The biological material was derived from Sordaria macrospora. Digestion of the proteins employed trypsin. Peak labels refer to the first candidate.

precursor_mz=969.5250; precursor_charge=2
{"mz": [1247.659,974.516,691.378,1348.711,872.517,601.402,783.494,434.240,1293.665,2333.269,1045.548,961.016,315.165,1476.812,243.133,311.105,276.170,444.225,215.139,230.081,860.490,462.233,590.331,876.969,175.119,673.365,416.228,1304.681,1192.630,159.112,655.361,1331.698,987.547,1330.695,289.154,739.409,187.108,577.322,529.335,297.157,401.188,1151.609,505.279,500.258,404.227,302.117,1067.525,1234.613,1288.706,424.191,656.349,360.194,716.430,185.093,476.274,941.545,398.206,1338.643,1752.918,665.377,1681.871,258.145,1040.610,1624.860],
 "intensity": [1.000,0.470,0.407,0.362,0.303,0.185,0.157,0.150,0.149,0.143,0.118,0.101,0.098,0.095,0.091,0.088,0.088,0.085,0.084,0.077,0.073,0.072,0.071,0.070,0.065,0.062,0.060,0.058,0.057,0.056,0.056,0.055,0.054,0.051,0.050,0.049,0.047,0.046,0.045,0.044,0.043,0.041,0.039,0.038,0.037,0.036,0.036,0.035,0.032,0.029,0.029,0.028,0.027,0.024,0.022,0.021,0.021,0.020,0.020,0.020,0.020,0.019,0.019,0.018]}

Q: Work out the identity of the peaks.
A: a2 = 159.112, y1 = 175.119, b2 = 187.108, b3 = 258.145, internal-FK = 276.170, b4-H2O = 297.157, b4 = 315.165, internal-AGFK = 404.227, a5 = 434.240, b5-H2O = 444.225, b5 = 462.233, b6 = 590.331, y5 = 601.402, b7-H2O = 673.365, b7 = 691.378, y6 = 716.430, y8 = 872.517, precursor-NH3 2+ = 961.016, y9 = 987.547, y11 = 1247.659, y12-H2O = 1330.695, y12-H2O iso1 = 1331.698, y12 = 1348.711, y13 = 1476.812

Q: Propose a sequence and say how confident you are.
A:
1. SVAGFKTPYDGVDTVLIR	high, 99%

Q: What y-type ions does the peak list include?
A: y1, y5, y6, y8, y9, y11, y12 and y13.